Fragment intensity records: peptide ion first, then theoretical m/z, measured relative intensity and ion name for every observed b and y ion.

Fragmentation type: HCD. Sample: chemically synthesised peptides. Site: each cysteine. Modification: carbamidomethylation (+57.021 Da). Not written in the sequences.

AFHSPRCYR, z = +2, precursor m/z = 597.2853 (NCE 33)
- [175.119,86] y1+
- [356.172,100] b3+
- [376.187,13] y5++
- [419.703,20] y6++
- [443.204,38] b4+
- [488.233,78] y7++
- [498.213,12] y3+
- [561.767,16] y8++
- [696.358,15] b6+
- [751.367,21] y5+
- [838.399,23] y6+
- [856.388,10] b7+
- [975.458,11] y7+
- [1019.452,12] b8+

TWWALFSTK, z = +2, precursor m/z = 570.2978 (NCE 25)
- [147.113,1] y1+
- [248.160,1] y2+
- [288.134,49] b2+
- [335.193,4] y3+
- [426.734,3] y7++
- [474.214,4] b3+
- [482.261,5] y4+
- [519.774,4] y8++
- [545.251,2] b4+
- [595.345,7] y5+
- [658.335,1] b5+
- [666.382,21] y6+
- [805.403,1] b6+
- [852.461,100] y7+
- [892.435,1] b7+
- [1038.541,1] y8+

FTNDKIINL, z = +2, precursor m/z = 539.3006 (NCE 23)
- [132.102,27] y1+
- [246.145,100] y2+
- [249.123,75] b2+
- [359.229,15] y3+
- [360.190,1] b6++
- [363.166,3] b3+
- [415.243,2] y7++
- [416.732,4] b7++
- [472.313,2] y4+
- [473.753,46] b8++
- [478.193,9] b4+
- [600.408,7] y5+
- [606.288,10] b5+
- [715.435,14] y6+
- [719.372,35] b6+
- [829.478,99] y7+
- [832.456,93] b7+
- [930.525,26] y8+
- [946.499,34] b8+

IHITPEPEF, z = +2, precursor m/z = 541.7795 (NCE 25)
- [166.086,48] y1+
- [251.150,10] b2+
- [281.671,1] b5++
- [295.129,3] y2+
- [346.192,2] b6++
- [364.234,14] b3+
- [392.182,59] y3+
- [394.719,9] b7++
- [459.240,5] b8++
- [465.282,31] b4+
- [562.335,2] b5+
- [618.277,6] y5+
- [691.377,100] b6+
- [719.325,2] y6+
- [788.430,2] b7+
- [832.409,1] y7+
- [917.473,55] b8+

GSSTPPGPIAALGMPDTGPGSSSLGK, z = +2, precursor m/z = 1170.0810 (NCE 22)
- [147.113,1] y1+
- [204.134,3] y2+
- [317.218,1] y3+
- [333.140,1] b4+
- [404.250,2] y4+
- [430.193,2] b5+
- [491.282,2] y5+
- [527.246,1] b6+
- [578.314,1] y6+
- [584.267,3] b7+
- [732.389,3] y8+
- [789.410,3] y9+
- [794.404,3] b9+
- [865.441,4] b10+
- [878.451,1] y19++
- [890.458,6] y10+
- [936.479,5] b11+
- [955.488,1] y21++
- [1004.014,100] y22++
- [1049.563,9] b12+
- [1054.538,5] y23++
- [1098.054,2] y24++
- [1102.537,26] y12+
- [1106.584,3] b13+
- [1141.570,1] y25++
- [1233.578,3] y13+
- [1237.625,15] b14+
- [1290.599,10] y14+
- [1334.677,1] b15+
- [1403.683,4] y15+
- [1449.704,2] b16+
- [1474.721,3] y16+
- [1545.758,3] y17+
- [1550.752,1] b17+
- [1607.773,1] b18+
- [1755.895,2] y19+
- [1812.916,1] y20+
- [1848.880,1] b21+
- [1909.969,2] y21+

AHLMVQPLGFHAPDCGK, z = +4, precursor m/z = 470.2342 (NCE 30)
- [147.113,9] y1+
- [204.134,3] y2+
- [209.103,26] b2+
- [276.652,13] b5++
- [288.626,3] y5++
- [322.187,64] b3+
- [324.145,3] y6++
- [364.165,28] y3+
- [392.674,19] y7++
- [400.194,19] y11+++
- [453.228,56] b4+
- [479.192,3] y4+
- [494.719,33] y9++
- [551.261,22] y10++
- [552.296,70] b5+
- [576.245,57] y5+
- [599.787,100] y11++
- [647.282,33] y6+
- [680.355,11] b6+
- [784.341,22] y7+
- [835.413,3] y15++
- [931.409,3] y8+
- [988.431,15] y9+
- [1101.515,3] y10+

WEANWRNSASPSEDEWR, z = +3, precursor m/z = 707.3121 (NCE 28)
- [175.119,3] y1+
- [316.129,17] b2+
- [361.198,14] y2+
- [387.166,2] b3+
- [459.701,36] y7++
- [490.241,11] y3+
- [503.217,12] y8++
- [601.771,4] b10++
- [605.268,4] y4+
- [717.324,3] y12++
- [734.310,8] y5+
- [810.363,9] y13++
- [821.342,18] y6+
- [867.385,21] y14++
- [902.904,100] y15++
- [918.395,47] y7+
- [967.425,38] y16++
- [1005.427,23] y8+
- [1115.502,7] b9+
- [1202.534,9] b10+

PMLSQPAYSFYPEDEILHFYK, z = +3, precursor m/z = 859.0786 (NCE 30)
- [147.113,12] y1+
- [229.101,35] b2+
- [310.176,11] y2+
- [342.185,19] b3+
- [429.217,11] b4+
- [457.245,22] y3+
- [557.275,40] b5+
- [594.303,34] y4+
- [645.822,65] y10++
- [707.388,22] y5+
- [725.365,16] b7+
- [727.354,15] y11++
- [820.472,5] y6+
- [888.428,12] b8+
- [949.514,8] y7+
- [975.460,14] b9+
- [1009.980,13] y16++
- [1064.541,20] y8+
- [1122.529,11] b10+
- [1193.584,13] y9+
- [1290.636,100] y10+
- [1453.700,11] y11+
- [1687.800,3] y13+

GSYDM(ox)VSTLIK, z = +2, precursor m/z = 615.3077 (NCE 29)
- [145.061,16] b2+
- [147.113,68] y1+
- [260.197,36] y2+
- [308.124,4] b3+
- [373.281,15] y3+
- [404.236,8] y7++
- [423.151,14] b4+
- [461.749,9] y8++
- [474.329,26] y4+
- [543.281,47] y9++
- [561.361,98] y5+
- [570.186,7] b5+
- [586.797,4] y10++
- [660.429,64] y6+
- [669.255,5] b6+
- [756.287,2] b7+
- [807.464,51] y7+
- [922.491,100] y8+
- [970.419,3] b9+
- [1083.503,1] b10+
- [1085.555,15] y9+